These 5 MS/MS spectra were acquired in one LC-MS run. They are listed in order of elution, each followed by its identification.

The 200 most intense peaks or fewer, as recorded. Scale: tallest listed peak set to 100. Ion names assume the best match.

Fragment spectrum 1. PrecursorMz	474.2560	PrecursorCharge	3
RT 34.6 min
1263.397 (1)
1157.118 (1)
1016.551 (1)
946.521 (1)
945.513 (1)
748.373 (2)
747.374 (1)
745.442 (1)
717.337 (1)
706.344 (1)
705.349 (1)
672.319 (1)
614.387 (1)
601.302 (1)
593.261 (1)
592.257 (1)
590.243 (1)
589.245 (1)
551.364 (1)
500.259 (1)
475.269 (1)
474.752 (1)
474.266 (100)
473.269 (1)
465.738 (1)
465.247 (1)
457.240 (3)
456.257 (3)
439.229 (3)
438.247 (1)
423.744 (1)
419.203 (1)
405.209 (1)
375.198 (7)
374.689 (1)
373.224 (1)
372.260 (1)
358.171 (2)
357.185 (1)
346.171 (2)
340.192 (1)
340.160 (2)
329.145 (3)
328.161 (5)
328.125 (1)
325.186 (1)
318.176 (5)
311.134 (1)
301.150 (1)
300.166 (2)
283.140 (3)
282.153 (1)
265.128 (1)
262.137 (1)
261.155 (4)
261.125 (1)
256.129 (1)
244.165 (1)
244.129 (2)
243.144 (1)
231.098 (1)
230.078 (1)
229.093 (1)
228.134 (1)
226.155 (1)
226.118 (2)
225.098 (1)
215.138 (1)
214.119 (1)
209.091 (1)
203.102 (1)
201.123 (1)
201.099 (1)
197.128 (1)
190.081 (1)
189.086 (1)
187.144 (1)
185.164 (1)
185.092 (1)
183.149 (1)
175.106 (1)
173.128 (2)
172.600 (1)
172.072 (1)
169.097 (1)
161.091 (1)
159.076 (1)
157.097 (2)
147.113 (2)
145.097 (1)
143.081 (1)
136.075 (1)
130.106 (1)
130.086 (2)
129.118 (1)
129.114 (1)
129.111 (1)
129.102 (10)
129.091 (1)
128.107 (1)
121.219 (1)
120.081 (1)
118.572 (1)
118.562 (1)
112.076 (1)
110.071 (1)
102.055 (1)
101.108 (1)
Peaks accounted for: y1 at 147.113 | y2 at 244.165 | y3 at 372.260 | y5 at 614.387 | y8 at 945.513 | y9 at 1016.551 | b2 at 203.102 | y1-H2O at 129.102 | y1-NH3 at 130.086 | y2-H2O at 226.155 | b2-H2O at 185.092 | a2 at 175.106 | immonium K at 101.108 | immonium E at 102.055 | y8 isotope at 946.521
Candidate: TTTTATETEIKPK (85%)
Calculated monoisotopic mass: 1419.7457 Da
Matched intensity: 10%
Precursor neutral mass: 1419.746 Da
Peptide ends: one end was not made by the enzyme
Order not shown by the fragments: T6-T8, E9-I10

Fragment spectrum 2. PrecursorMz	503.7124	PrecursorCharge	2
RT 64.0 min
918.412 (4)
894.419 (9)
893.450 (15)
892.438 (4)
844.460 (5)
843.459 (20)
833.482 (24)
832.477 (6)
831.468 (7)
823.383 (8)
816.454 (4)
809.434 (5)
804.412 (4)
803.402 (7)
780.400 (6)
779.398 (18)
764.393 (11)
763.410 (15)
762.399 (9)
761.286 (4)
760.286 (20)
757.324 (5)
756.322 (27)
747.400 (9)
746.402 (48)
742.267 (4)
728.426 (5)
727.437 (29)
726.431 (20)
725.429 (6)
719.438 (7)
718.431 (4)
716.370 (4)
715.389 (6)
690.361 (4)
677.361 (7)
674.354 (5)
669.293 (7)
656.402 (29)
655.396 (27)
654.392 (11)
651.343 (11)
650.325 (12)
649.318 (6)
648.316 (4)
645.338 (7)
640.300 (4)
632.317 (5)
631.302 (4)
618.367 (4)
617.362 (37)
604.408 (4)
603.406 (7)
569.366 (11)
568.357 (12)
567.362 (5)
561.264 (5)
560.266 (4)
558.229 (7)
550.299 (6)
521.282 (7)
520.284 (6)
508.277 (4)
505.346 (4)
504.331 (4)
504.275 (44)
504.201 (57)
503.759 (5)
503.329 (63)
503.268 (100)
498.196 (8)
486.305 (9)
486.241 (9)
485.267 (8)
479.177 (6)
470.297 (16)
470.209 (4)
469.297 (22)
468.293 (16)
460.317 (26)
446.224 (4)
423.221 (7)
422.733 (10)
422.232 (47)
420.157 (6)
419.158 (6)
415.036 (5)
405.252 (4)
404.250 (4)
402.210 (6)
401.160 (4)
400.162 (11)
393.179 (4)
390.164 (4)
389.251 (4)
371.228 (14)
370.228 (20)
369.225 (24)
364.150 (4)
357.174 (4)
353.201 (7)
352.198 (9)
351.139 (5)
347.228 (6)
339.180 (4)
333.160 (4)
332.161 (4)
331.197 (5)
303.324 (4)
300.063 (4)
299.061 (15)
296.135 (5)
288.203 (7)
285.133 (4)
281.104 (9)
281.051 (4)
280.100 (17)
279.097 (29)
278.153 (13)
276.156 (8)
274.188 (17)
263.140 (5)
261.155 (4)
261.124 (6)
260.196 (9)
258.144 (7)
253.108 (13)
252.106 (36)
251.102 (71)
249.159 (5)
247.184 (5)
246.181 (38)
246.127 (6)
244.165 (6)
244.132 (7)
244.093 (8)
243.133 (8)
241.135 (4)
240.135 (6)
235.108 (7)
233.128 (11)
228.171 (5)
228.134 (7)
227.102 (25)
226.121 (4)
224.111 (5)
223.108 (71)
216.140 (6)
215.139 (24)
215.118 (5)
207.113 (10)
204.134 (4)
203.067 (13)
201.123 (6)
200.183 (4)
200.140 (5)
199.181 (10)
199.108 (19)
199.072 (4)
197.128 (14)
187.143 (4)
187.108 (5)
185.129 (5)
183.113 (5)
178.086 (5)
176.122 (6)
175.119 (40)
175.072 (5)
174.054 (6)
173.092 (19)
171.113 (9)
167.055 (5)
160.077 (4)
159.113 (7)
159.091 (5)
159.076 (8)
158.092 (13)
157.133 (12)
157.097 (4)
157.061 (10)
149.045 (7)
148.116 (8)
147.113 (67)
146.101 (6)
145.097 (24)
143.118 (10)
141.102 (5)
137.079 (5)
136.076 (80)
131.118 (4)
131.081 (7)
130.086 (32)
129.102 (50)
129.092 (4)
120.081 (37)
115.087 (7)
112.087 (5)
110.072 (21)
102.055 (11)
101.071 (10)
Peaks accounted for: y1 at 147.113 | y2 at 278.153 | y3 at 393.179 | y5 at 669.293 | y6 at 756.322 | b2 at 251.102 | y1-H2O at 129.102 | y1-NH3 at 130.086 | y2-NH3 at 261.124 | a2 at 223.108 | SFE internal at 364.150 | SFED internal at 479.177 | immonium E at 102.055 | immonium F at 120.081 | immonium Y at 136.076 | immonium Y isotope at 137.079 | y1 isotope at 148.116 | a2 isotope at 224.111 | y6 isotope at 757.324
Candidate: SYSFEDMK (95%)
Calculated monoisotopic mass: 1005.4113 Da
Matched intensity: 20%
Precursor neutral mass: 1005.410 Da
Peptide ends: one end was not made by the enzyme
Order not shown by the fragments: S1-Y2, F4-E5

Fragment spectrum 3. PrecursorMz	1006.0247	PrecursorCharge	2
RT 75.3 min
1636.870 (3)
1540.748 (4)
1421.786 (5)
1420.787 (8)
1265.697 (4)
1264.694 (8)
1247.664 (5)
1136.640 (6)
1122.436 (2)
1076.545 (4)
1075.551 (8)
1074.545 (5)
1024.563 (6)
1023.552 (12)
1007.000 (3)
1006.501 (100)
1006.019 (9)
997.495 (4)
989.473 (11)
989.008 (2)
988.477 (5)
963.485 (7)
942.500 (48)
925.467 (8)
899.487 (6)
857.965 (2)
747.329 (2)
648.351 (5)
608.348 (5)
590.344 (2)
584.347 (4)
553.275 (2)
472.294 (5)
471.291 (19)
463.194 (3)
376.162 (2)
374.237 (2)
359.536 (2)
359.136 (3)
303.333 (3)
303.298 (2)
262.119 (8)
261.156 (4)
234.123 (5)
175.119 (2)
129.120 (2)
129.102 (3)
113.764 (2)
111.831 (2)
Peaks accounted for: y2 at 261.156 | y3 at 374.237 | y4 at 471.291 | y5 at 608.348 | y10 at 1023.552 | y11 at 1136.640 | y12 at 1264.694 | y14 at 1420.787 | b2 at 262.119 | b3 at 376.162 | b4 at 463.194 | b7 at 747.329 | b9 at 988.477 | b15 at 1540.748 | y1-H2O at 129.102 | y12-NH3 at 1247.664 | b3-NH3 at 359.136 | a2 at 234.123 | p-NH3^2 at 997.495 | p^2 at 1006.019 | y4 isotope at 472.294 | y10 isotope at 1024.563 | y12 isotope at 1265.697 | y14 isotope at 1421.786
Candidate: NFNSQGVQISSGALHPLNK (99%)
Calculated monoisotopic mass: 2010.0283 Da
Matched intensity: 37%
Precursor neutral mass: 2010.035 Da
Peptide ends: one end was not made by the enzyme
Order not shown by the fragments: N1-F2, G6-V7, S10-L14, N18-K19

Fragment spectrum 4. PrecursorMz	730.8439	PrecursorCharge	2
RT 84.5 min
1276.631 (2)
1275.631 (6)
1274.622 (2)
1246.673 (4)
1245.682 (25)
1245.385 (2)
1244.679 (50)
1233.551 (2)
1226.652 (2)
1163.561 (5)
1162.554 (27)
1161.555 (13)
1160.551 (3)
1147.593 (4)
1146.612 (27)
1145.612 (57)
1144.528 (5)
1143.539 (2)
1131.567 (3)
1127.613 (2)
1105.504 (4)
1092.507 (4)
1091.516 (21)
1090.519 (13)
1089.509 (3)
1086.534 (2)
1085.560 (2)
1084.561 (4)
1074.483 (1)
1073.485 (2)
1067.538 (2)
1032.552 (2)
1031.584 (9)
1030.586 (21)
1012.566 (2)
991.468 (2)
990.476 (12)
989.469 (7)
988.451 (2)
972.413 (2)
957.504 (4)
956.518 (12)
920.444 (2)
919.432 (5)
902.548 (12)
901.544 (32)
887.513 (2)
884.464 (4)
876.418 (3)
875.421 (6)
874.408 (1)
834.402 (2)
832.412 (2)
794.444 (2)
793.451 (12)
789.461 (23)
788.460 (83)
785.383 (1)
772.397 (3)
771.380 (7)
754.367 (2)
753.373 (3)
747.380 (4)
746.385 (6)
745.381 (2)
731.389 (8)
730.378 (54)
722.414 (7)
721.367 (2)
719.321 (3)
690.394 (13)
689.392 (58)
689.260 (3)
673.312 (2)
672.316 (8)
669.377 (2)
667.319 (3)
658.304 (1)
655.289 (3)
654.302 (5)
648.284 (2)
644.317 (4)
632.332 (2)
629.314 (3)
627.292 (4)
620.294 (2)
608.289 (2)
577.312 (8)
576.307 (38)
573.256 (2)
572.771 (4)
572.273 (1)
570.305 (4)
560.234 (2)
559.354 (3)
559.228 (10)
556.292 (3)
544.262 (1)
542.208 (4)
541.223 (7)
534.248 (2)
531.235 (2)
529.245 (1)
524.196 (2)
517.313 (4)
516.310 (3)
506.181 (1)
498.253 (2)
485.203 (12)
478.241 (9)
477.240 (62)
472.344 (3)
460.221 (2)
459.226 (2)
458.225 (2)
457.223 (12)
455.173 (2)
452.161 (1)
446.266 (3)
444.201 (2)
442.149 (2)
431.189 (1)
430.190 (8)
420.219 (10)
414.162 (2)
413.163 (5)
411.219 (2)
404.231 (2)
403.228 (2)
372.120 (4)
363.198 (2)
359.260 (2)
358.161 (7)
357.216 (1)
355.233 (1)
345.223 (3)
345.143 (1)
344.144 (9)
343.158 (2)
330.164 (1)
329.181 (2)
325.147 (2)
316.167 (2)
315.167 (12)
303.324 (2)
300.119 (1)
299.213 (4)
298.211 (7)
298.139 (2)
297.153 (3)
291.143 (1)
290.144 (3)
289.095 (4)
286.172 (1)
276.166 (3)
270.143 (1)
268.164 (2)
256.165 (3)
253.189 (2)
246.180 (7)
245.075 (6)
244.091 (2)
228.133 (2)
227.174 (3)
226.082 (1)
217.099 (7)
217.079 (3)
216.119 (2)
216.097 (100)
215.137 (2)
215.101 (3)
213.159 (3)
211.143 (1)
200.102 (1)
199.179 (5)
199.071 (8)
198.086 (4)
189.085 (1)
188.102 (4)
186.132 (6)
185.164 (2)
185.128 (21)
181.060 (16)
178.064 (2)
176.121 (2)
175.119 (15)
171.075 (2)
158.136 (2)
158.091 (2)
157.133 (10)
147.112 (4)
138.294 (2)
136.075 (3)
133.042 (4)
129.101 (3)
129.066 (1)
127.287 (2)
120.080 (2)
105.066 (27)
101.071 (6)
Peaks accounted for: y1 at 175.119 | y3 at 345.223 | y4 at 446.266 | y5 at 559.354 | y6 at 722.414 | y7 at 793.451 | y8 at 956.518 | y9 at 1084.561 | b2 at 217.079 | y1-NH3 at 158.091 | y9-NH3 at 1067.538 | b2-H2O at 199.071 | a2 at 189.085 | immonium Q at 101.071 | immonium C(cam) at 133.042 | immonium Y at 136.075 | y1 isotope at 176.121 | y9 isotope at 1085.560
Candidate: TDC(cam)QYAYLTGIR (90%)
Calculated monoisotopic mass: 1459.6766 Da
Matched intensity: 6%
Precursor neutral mass: 1459.673 Da
Peptide ends: one end was not made by the enzyme
Order not shown by the fragments: T1-D2, G10-I11

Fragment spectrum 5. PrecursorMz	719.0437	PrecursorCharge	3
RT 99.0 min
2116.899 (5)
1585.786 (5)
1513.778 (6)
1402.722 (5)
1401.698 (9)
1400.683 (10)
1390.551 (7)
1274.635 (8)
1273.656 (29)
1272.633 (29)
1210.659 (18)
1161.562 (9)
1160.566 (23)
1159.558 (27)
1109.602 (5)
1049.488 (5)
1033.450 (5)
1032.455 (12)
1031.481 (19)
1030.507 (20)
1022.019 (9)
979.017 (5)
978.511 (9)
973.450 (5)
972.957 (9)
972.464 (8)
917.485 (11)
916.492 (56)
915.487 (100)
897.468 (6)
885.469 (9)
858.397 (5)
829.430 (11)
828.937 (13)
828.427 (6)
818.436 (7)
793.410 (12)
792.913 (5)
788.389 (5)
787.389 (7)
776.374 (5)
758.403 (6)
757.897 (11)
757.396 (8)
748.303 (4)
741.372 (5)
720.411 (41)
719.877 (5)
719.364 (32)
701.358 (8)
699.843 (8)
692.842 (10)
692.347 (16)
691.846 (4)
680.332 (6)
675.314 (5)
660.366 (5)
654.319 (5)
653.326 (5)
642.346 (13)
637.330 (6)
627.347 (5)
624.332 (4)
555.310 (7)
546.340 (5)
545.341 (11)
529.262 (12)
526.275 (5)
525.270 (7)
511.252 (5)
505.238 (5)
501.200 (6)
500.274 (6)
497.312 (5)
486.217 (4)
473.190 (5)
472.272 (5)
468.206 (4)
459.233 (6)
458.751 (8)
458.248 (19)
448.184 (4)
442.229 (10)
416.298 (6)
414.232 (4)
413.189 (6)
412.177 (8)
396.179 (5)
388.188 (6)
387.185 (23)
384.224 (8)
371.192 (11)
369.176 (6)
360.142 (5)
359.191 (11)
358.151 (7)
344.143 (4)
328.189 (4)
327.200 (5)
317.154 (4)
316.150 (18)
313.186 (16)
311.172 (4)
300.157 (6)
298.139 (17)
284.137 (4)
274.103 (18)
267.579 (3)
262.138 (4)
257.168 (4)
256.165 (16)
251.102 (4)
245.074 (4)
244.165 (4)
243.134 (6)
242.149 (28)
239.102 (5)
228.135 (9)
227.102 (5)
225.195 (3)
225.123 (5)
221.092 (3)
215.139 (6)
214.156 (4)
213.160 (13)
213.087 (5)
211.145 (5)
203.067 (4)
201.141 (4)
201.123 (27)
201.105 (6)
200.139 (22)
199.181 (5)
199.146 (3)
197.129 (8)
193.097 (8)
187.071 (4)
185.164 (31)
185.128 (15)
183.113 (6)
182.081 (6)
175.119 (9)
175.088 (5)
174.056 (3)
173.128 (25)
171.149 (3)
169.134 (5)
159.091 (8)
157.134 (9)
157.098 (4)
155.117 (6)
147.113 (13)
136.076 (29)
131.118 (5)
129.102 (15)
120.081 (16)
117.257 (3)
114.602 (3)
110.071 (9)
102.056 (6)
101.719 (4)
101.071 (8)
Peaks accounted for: y1 at 147.113 | y3 at 416.298 | y4 at 545.341 | y5 at 660.366 | y7 at 818.436 | y8 at 915.487 | y8^2 at 458.248 | y9 at 1030.507 | y10 at 1159.558 | y11 at 1272.633 | y12 at 1400.683 | y13 at 1513.778 | y13^2 at 757.396 | y14^2 at 792.913 | y15^2 at 828.427 | b2 at 201.123 | b3 at 316.150 | b4 at 387.185 | b5 at 500.274 | b7 at 642.346 | y1-H2O at 129.102 | y3-NH3^2 at 200.139 | y8-H2O at 897.468 | y12-H2O^2 at 691.846 | y12-NH3^2 at 692.347 | b2-H2O at 183.113 | b3-H2O at 298.139 | b4-H2O at 369.176 | b7-H2O at 624.332 | a2 at 173.128 | a4 at 359.191 | a5 at 472.272 | ALA internal at 256.165 | SDA internal at 274.103 | DAL internal at 300.157 | ALQ internal at 313.186 | ALAA internal at 327.200 | QIE internal at 371.192 | AALQ internal at 384.224 | QIED internal at 486.217 | immonium Q at 101.071 | immonium E at 102.056 | ALA internal isotope at 257.168 | b3 isotope at 317.154 | b4 isotope at 388.188 | y8^2 isotope at 458.751 | y4 isotope at 546.340 | y13^2 isotope at 757.897 | y13^2 2nd isotope at 758.403 | y8 isotope at 916.492 | y10 isotope at 1160.566 | y10 2nd isotope at 1161.562 | y12 isotope at 1401.698
Candidate: LSDALAALQIEDPSADELRK (99%)
Calculated monoisotopic mass: 2154.1168 Da
Matched intensity: 46%
Precursor neutral mass: 2154.109 Da
Peptide ends: one end was not made by the enzyme
Order not shown by the fragments: L1-S2, S14-A15, L18-R19

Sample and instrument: The protein sample was treated with trypsin for digestion. Fragmented using HCD.